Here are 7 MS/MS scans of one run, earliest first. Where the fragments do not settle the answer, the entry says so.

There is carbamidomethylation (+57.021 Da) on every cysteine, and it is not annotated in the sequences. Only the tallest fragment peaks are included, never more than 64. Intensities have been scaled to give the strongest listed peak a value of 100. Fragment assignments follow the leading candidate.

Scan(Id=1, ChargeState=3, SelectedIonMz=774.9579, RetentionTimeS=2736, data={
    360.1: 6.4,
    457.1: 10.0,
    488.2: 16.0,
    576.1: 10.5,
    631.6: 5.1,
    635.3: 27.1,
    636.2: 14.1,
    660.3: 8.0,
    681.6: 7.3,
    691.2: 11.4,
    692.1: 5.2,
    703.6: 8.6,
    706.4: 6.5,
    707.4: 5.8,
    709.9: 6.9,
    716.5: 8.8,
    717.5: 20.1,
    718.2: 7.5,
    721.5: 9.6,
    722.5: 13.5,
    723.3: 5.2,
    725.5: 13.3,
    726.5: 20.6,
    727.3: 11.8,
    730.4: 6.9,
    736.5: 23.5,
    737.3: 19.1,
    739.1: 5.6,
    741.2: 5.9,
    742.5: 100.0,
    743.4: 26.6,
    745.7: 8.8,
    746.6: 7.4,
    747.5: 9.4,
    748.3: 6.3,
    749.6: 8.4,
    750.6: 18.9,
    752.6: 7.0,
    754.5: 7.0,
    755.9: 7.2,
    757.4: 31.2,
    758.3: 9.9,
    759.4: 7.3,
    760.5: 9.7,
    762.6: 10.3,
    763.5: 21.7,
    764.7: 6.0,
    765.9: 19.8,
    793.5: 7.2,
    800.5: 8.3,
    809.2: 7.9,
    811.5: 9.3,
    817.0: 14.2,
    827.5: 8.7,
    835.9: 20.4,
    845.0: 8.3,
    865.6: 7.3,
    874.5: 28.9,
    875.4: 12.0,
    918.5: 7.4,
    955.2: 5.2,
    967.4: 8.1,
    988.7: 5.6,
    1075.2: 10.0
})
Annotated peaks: 360.1 -> y3 | 488.2 -> y4 | 576.1 -> b6 | 635.3 -> y5 | 636.2 -> y5 isotope | 691.2 -> b7 | 692.1 -> b7 isotope | 706.4 -> y6 | 742.5 -> parent-H3PO4^3+ | 765.9 -> b15^2+ | 809.2 -> b16^2+ | 817.0 -> y15^2+ | 835.9 -> b17-H2O^2+ | 845.0 -> b17^2+ | 874.5 -> y16^2+ | 967.4 -> y18^2+ | 1075.2 -> y9 or b21^2+
Putative peptide: ACSAGEDPNGSDSS(+79.97)DSAFQNAR (0.30); or ACSAGEDPNGSDS(+79.97)SDSAFQNAR (0.25); or ACSAGEDPNGS(+79.97)DSSDSAFQNAR (0.20); or ACSAGEDPNGSDSSDS(+79.97)AFQNAR (0.10)
Measured neutral mass: 2321.852 Da

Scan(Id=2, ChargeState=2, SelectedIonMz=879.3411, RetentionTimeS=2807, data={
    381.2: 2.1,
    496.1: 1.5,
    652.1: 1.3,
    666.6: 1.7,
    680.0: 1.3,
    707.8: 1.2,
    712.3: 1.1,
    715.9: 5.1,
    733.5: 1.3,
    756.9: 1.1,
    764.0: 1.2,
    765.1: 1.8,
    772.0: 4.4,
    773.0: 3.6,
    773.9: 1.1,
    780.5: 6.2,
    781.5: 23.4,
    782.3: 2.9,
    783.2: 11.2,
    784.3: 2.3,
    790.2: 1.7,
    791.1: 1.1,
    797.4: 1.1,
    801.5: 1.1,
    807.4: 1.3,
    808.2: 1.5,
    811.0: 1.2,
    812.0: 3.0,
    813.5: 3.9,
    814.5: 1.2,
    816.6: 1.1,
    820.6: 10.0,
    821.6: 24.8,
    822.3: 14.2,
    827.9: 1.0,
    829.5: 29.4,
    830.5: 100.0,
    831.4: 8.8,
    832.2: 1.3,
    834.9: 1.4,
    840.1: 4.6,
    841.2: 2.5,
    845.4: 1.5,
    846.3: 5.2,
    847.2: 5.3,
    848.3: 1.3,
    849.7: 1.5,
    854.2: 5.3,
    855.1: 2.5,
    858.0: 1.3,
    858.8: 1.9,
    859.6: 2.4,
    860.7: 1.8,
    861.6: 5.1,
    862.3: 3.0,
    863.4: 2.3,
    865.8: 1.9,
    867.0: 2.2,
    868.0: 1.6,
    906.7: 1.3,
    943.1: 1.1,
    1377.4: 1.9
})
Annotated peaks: 381.2 -> y3 | 781.5 -> b6 | 797.4 -> b7-H3PO4 | 813.5 -> y13-H2O^2+ | 830.5 -> parent-H3PO4^2+ | 846.3 -> y7-NH3
Putative peptide: NDVS(+79.97)RENS(+79.97)TVDFSK (0.55); or NDVS(+79.97)RENST(+79.97)VDFSK (0.35); or NDVSRENS(+79.97)T(+79.97)VDFSK (0.05)
Measured neutral mass: 1756.668 Da

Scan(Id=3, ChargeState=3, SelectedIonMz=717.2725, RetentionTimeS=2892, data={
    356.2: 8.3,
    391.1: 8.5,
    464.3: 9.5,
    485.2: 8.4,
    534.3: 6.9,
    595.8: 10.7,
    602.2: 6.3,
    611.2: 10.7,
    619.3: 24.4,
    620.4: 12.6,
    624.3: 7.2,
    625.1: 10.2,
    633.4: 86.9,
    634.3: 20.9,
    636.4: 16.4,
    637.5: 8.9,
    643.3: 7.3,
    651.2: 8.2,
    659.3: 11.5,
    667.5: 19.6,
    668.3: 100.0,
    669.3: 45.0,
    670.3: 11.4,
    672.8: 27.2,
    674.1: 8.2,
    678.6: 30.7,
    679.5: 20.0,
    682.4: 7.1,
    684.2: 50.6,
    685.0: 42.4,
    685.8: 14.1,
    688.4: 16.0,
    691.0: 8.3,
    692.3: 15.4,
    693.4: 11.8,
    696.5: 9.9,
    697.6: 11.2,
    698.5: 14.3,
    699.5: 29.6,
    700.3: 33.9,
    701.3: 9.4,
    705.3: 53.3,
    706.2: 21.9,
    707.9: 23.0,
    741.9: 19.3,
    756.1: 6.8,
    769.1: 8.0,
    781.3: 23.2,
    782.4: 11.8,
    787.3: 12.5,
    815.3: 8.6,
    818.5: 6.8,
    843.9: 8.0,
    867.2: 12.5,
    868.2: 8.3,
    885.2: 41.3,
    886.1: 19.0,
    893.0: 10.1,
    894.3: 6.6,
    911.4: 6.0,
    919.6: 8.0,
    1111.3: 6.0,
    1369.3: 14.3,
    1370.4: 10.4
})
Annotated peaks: 391.1 -> y7^2+ | 464.3 -> y4 | 611.2 -> y5 | 624.3 -> y11-H2O^2+ | 633.4 -> y11^2+ | 636.4 -> b11-H3PO4^2+ | 651.2 -> y6-NH3 | 668.3 -> y6 | 669.3 -> y6 isotope | 684.2 -> parent-H3PO4^3+ | 741.9 -> b12^2+ | 756.1 -> b6 | 781.3 -> y7 | 782.4 -> y7 isotope | 787.3 -> b7-H3PO4 | 843.9 -> b14^2+ | 867.2 -> b7-H2O | 885.2 -> b7 | 886.1 -> b7 isotope | 1111.3 -> b9 | 1369.3 -> b11 | 1370.4 -> b11 isotope
Putative peptide: ESES(+79.97)DQEPEEEIGM(+15.99)TSEK (0.50); or ES(+79.97)ESDQEPEEEIGM(+15.99)TSEK (0.40)
Measured neutral mass: 2148.796 Da

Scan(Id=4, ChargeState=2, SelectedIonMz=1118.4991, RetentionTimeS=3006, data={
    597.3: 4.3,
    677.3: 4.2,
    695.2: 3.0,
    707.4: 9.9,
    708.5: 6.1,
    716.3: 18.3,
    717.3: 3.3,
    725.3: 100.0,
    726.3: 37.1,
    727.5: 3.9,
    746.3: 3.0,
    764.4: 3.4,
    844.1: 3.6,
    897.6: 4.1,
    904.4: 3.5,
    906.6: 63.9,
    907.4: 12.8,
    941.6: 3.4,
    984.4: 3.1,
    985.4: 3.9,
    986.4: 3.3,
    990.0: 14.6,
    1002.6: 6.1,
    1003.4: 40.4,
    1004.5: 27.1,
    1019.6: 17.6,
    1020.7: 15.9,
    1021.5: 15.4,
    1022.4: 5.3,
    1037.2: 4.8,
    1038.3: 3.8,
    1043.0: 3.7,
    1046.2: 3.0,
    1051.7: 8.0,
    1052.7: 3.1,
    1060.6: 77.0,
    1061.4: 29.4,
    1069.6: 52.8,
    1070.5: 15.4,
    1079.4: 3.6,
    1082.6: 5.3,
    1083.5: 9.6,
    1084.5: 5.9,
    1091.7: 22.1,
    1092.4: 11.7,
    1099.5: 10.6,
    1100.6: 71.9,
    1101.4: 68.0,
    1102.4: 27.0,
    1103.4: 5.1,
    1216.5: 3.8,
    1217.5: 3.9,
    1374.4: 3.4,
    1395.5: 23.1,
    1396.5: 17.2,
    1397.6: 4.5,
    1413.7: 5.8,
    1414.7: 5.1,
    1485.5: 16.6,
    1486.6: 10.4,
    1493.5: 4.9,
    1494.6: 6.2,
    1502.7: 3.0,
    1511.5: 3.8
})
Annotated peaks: 707.4 -> b13-H3PO4^2+ or y7-H2O | 716.3 -> b6-H2O | 725.3 -> y7 | 726.3 -> y7 isotope | 764.4 -> b7-H3PO4 | 906.6 -> y8 | 907.4 -> y8 isotope | 990.0 -> y18^2+ | 1003.4 -> b9-NH3 | 1004.5 -> b9-NH3 isotope | 1019.6 -> y10-H3PO4 | 1069.6 -> parent-H3PO4^2+ | 1091.7 -> a10 | 1100.6 -> y10-NH3 | 1413.7 -> b13-H3PO4 | 1414.7 -> b13-H3PO4 isotope | 1494.6 -> b13-NH3 | 1511.5 -> b13
Putative peptide: EKS(+79.97)PPDQSAVPNT(+79.97)PPSTPVK (0.85); or anything else (0.15)
Measured neutral mass: 2234.984 Da

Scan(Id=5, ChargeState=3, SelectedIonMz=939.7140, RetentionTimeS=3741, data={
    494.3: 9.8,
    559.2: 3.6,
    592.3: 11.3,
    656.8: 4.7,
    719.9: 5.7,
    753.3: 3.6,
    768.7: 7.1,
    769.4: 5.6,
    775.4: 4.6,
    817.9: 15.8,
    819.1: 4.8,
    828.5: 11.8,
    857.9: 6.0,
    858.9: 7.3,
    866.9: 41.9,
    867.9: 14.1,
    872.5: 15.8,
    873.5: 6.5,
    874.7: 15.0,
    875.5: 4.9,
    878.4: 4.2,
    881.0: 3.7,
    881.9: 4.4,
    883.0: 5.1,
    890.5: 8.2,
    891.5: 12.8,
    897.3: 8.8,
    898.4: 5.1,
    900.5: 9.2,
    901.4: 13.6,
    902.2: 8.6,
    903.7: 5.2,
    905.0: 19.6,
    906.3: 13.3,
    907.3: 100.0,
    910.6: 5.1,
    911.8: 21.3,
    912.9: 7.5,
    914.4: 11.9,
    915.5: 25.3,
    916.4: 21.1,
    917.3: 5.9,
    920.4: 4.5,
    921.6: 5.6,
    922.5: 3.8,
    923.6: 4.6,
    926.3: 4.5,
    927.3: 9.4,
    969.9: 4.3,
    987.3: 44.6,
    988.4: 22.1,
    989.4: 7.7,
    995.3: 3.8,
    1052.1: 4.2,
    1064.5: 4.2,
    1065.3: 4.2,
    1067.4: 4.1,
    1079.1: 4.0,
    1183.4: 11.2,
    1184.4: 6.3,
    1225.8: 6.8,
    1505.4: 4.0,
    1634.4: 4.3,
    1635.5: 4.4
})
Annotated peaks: 494.3 -> y9^2+ | 559.2 -> y5 | 592.3 -> y11^2+ | 656.8 -> y12^2+ | 753.3 -> b12^2+ | 768.7 -> b13-H3PO4^2+ | 775.4 -> y7 | 817.9 -> b13^2+ | 828.5 -> y15^2+ | 890.5 -> y8 | 897.3 -> b8-H3PO4 | 898.4 -> b8-H3PO4 isotope | 901.4 -> y23^3+ | 907.3 -> parent-H3PO4^3+ | 911.8 -> y16^2+ | 915.5 -> b16-H3PO4^2+ or b15^2+ | 987.3 -> y9 | 988.4 -> y9 isotope | 995.3 -> b8 | 1052.1 -> y18^2+ | 1065.3 -> b18^2+ | 1183.4 -> y11 | 1184.4 -> y11 isotope | 1505.4 -> b12 | 1634.4 -> b13 | 1635.5 -> b13 isotope
Putative peptide: DENERAS(+79.97)LS(+79.97)PMDEPVPDSESPVEK (0.90)
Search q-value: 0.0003 | Measured neutral mass: 2816.120 Da

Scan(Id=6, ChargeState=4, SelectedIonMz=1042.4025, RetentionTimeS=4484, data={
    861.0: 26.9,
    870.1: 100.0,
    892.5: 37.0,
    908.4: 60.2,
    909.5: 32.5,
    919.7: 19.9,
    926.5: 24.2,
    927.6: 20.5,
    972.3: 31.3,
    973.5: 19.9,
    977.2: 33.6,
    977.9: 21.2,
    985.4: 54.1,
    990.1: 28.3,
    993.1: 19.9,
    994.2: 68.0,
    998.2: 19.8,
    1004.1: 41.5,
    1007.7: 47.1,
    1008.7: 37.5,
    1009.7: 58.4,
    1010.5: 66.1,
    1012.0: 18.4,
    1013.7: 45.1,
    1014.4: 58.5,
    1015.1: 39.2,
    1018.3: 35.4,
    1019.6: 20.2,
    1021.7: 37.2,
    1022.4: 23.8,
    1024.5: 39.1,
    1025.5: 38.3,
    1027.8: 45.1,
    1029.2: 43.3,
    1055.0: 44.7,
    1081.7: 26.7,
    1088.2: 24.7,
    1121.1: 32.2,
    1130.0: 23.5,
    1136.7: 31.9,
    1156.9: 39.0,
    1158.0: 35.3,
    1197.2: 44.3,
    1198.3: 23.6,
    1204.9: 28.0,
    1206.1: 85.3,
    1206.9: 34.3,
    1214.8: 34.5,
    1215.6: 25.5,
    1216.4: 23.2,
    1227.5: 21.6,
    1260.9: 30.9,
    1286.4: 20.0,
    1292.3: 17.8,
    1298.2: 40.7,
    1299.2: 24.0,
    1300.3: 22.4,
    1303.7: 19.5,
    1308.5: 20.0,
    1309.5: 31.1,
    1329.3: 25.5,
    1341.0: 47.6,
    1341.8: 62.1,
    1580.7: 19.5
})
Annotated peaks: 908.4 -> y7 | 909.5 -> y7 isotope | 1007.7 -> y8 | 1008.7 -> y8 isotope | 1018.3 -> parent-H3PO4^4+ | 1130.0 -> b28^3+ | 1136.7 -> y9 | 1214.8 -> b20^2+ or b21-H3PO4^2+
Putative peptide: RCDVQEDSEGS(+79.97)ETDDNKDST(+79.97)PFEDNEVQDEFLEK (0.15); or RCDVQEDS(+79.97)EGS(+79.97)ETDDNKDSTPFEDNEVQDEFLEK (0.15); or RCDVQEDSEGS(+79.97)ET(+79.97)DDNKDSTPFEDNEVQDEFLEK (0.15); or RCDVQEDS(+79.97)EGSETDDNKDST(+79.97)PFEDNEVQDEFLEK (0.10); or anything else (0.45)
Measured neutral mass: 4165.581 Da

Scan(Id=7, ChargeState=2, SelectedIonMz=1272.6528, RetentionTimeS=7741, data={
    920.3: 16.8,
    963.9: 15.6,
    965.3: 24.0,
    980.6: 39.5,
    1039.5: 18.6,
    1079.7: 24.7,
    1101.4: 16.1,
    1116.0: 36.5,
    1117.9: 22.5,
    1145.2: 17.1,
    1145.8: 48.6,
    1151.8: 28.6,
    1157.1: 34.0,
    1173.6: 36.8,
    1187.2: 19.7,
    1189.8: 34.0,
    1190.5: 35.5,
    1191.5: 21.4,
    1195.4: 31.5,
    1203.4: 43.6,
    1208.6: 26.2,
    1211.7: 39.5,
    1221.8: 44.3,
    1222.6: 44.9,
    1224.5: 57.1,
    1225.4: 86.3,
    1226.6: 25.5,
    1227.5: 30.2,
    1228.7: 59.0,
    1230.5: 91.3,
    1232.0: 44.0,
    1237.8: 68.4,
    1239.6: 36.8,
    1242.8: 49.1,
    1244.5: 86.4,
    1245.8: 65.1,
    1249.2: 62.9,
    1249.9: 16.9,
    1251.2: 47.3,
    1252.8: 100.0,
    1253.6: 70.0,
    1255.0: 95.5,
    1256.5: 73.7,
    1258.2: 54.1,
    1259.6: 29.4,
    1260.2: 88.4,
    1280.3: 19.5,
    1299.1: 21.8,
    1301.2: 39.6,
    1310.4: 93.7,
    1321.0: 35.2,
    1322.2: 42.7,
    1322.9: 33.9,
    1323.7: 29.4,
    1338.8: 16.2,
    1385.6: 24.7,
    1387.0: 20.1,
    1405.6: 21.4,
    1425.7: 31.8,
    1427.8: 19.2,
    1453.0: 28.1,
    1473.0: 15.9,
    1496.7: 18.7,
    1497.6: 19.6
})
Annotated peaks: 920.3 -> y7 | 1101.4 -> b11-H2O | 1208.6 -> y10-NH3 | 1338.8 -> y11 | 1425.7 -> y12 | 1496.7 -> y13 | 1497.6 -> y13 isotope
Putative peptide: FSSWIGGSILASLGTFQQMWISK (0.60); or anything else (0.40)
Measured neutral mass: 2543.291 Da

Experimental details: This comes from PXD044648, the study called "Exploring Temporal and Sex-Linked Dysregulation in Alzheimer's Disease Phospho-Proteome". This sample is of Mus musculus origin. Conditions of this sample: material: hippocampus; time: 9 months of age; extract: TiO2-enriched phosphopeptides. Protease for the digest: trypsin. The spectra come from LTQ Orbitrap Elite, and fragmentation was by CID. Fragment masses are of low resolution, good to about 0.5 m/z.